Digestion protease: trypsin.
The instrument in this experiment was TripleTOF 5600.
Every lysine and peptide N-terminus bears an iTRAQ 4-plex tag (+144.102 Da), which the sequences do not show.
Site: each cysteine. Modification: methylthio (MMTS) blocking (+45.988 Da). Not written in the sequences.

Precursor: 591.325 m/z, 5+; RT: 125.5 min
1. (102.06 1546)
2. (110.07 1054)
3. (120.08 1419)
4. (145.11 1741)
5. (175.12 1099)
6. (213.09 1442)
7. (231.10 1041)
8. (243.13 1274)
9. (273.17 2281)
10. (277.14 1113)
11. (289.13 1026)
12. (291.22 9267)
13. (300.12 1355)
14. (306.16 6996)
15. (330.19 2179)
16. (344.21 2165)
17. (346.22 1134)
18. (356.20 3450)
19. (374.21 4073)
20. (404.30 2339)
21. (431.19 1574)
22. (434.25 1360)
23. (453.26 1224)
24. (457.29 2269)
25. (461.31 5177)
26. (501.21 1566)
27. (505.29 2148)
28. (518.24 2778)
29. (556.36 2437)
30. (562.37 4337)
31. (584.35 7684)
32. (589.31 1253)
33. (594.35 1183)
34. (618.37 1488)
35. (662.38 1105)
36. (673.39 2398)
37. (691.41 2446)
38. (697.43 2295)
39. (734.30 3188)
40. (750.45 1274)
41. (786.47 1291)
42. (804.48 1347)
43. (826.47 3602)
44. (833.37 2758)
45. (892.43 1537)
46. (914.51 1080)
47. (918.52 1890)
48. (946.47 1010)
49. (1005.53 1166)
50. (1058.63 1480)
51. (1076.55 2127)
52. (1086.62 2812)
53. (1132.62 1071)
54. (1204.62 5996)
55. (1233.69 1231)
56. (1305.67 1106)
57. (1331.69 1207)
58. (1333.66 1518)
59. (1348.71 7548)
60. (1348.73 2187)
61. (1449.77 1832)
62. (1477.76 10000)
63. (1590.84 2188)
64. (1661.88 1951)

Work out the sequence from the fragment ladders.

Converting the precursor at m/z 591.325 (5+) to neutral mass gives 2951.589 Da.

y series from the C-terminal end, starting value H2O + H+ (19.018):
y1 291.22: +272.20 = K(+144.10)
y2 404.30: +113.08 = L/I
y3 461.31: +57.01 = G
y4 562.37: +101.06 = T
y5 691.41: +129.04 = E
y6 804.48: +113.07 = L/I
The gap from the last y ion to the whole peptide (MH+) is 2148.12, which corresponds to an unassigned stretch

Starting from a proton (1.007), the b series reads from the N-terminus:
b1 273.17: +272.16 = Q with the terminal +144.10
b2 344.21: +71.04 = A
b3 457.29: +113.08 = L/I
b4 594.35: +137.06 = H
b5 750.45: +156.10 = R
b7 918.52: +168.07 = a gap, perhaps A + P
b9 1086.62: +168.10 = a gap, perhaps A + P
b10 1233.69: +147.07 = F
b11 1348.73: +115.04 = D
b12 1477.76: +129.03 = E
b13 1590.84: +113.08 = L/I
b14 1661.88: +71.04 = A

Across the two ladders, b 1661.88 to the complement of y 804.48: 487.24 = an unassigned stretch

Partial sequence: QALHR(168.07 Da)(168.10 Da)FDELA(487.24 Da)LETGLK. Mass does not tell L from I, so L stands for either.

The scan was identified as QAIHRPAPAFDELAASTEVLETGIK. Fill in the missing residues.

168.07 = PA (calculated 168.090)
168.10 = PA (calculated 168.090)
487.24 = ASTEV (calculated 487.228)
The whole peptide comes to 2951.596 Da, against 2951.589 measured.

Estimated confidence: firm
Peak identities: 291.22 y1 | 404.30 y2 | 461.31 y3 | 562.37 y4 | 691.41 y5 | 804.48 y6 | 273.17 b1 | 344.21 b2 | 457.29 b3 | 594.35 b4 | 750.45 b5 | 918.52 b7 | 1086.62 b9 | 1233.69 b10 | 1348.73 b11 | 1477.76 b12 | 1590.84 b13 | 1661.88 b14 | 1331.69 b24++ | 673.39 y5-H2O | 786.47 y6-H2O | 1058.63 a9 | 1449.77 a12 | 243.13 int EL | 431.19 int PAFD | 102.06 immonium E | 110.07 immonium H | 120.08 immonium F | 145.11 tag ion